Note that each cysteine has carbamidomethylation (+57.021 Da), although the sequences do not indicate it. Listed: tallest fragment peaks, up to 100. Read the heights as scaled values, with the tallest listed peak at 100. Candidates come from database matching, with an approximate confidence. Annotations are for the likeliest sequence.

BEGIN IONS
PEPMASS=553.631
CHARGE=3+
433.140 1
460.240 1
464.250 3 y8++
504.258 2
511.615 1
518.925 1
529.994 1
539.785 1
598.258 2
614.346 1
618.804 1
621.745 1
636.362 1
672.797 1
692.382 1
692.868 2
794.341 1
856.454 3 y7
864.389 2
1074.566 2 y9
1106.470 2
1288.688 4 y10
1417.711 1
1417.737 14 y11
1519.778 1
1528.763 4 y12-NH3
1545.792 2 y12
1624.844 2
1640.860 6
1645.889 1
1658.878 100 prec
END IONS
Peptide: LQEK[hydroxyisobutyryl]FAPTRPEEK (90%)
Mods: hydroxyisobutyrylation on K4 | Elemental formula: C74H119N19O24 | Calculated monoisotopic mass: 1657.8675 Da | Explained intensity: 77% | Bonds covered: 6 of 12 | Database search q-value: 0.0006 | Neutral mass: 1657.871 Da | Order taken from the database: P7-K13

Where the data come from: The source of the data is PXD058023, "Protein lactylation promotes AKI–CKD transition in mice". Sample source (organism): Mus musculus. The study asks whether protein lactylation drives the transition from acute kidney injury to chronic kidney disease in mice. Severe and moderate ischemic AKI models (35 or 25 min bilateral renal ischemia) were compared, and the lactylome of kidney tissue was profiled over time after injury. Recorded for this sample: material: kidney. Digestion enzyme: trypsin. What were the spectra measured on? timsTOF Pro. Fragment peaks have been charge-reduced to 1+ wherever their charge could be determined.